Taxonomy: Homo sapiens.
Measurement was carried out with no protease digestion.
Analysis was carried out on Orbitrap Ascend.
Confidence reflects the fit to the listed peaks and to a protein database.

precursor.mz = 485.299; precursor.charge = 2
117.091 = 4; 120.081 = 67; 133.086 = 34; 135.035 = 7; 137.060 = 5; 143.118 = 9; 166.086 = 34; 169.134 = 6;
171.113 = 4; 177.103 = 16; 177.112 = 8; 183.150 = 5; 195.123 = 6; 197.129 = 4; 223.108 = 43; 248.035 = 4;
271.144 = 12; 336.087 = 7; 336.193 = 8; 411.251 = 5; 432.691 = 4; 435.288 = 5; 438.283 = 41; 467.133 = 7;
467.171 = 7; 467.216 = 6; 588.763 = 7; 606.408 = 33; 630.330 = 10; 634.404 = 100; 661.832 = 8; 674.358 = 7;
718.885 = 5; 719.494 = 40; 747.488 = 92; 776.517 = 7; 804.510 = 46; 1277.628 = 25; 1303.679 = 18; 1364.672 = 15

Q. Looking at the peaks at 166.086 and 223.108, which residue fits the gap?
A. The distance between the peaks is 57.022, which fits the residue mass of glycine (G), 57.021.

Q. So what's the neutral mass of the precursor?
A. The neutral mass is 968.583 Da, from (m/z − 1.00728) × 2.

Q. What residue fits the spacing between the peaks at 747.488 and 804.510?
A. A gap of 57.022 fits glycine (G), residue mass 57.021.

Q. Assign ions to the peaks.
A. 166.086 = y1, 223.108 = y2, 336.193 = y3, 438.283 = b4, 634.404 = b6, 747.488 = b7, 804.510 = b8, 606.408 = a6, 719.494 = a7, 776.517 = a8, 143.118 = int. LG-CO, 169.134 = int. PV-CO, 171.113 = int. LG, 197.129 = int. PV, 120.081 = imm F

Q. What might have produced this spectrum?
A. {"RPALPVLGF": "almost certain"}

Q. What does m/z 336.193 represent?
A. Ion y3 is the peak at m/z 336.193: the last 3 residues (LGF), charge 1+.

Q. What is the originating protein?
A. Multiple C2 and transmembrane domain-containing protein 1 (MCTP1, Q6DN14), residues 428 to 436.

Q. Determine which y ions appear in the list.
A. y1, y2 and y3.

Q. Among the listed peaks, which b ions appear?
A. b4, b6, b7 and b8.